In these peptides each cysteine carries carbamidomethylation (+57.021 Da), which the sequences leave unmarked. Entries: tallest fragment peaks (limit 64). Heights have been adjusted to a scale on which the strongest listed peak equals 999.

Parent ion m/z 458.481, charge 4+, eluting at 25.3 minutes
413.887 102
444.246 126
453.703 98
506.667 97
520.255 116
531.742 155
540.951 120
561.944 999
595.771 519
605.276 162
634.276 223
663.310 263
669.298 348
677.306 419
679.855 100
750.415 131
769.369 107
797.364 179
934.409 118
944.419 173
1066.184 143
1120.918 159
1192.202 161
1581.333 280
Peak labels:
444.246	y7(2+)
561.944	y13(3+)
605.276	b9(2+)
669.298	b10(2+)
750.415	y6
944.419	b7
Leading candidate: FYRAENYHQQYLAK
Estimated confidence: good, 90%
Runners-up: -
Mods: none
Formula: C85H119N23O23
Calculated monoisotopic mass: 1829.8849 Da
Bonds covered: 5 of 13

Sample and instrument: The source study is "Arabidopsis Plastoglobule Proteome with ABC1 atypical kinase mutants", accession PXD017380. Sample species: Arabidopsis thaliana. Sample details: strain: Col-0; time: 2.5 weeks growth; medium: soil, 16 hour photoperiod. Proteolytic enzyme: trypsin. Note that the instrument was Q Exactive.